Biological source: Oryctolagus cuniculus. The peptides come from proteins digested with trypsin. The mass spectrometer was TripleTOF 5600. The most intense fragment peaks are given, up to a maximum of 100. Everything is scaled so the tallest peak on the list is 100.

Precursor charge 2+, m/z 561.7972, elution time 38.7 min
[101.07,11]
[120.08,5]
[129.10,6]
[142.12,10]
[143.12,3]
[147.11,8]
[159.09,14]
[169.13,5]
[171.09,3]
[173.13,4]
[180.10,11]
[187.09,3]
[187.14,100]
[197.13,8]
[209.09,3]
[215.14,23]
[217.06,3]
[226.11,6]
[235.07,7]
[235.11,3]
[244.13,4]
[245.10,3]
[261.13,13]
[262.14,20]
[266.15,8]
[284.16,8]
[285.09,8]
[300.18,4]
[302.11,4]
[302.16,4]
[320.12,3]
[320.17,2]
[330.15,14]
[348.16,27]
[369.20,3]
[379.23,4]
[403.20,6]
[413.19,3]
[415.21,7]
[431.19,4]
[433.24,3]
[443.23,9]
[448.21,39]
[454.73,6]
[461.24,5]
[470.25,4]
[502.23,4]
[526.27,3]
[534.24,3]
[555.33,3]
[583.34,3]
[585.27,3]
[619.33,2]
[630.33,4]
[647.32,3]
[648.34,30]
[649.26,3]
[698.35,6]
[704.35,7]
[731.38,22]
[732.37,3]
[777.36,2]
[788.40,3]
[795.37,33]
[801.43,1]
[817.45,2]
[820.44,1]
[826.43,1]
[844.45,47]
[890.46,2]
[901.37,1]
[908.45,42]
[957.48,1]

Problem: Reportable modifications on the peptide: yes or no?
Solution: Yes - oxidation on M4.

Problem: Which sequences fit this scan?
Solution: {"TIIM[Oxidation]SLWDK": "confident, 99%"}

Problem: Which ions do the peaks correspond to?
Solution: 147.11 = y1, 262.14 = y2, 448.21 = y3, 648.34 = y5, 795.37 = y6, 908.45 = y7, 454.73 = y7++, 215.14 = b2, 129.10 = y1-H2O, 244.13 = y2-H2O, 431.19 = y3-NH3, 630.33 = y5-H2O, 777.36 = y6-H2O, 844.45 = y7-CH4SO, 890.46 = y7-H2O, 197.13 = b2-H2O, 187.14 = a2, 217.06 = internal-M[Oxidation]S-H2O, 235.07 = internal-M[Oxidation]S, 261.13 = internal-IM[Oxidation], 330.15 = internal-IM[Oxidation]S-H2O, 348.16 = internal-IM[Oxidation]S, 461.24 = internal-IIM[Oxidation]S, 502.23 = internal-SLWD, 534.24 = internal-M[Oxidation]SLW, 159.09 = W immonium

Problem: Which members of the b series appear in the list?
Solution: b2.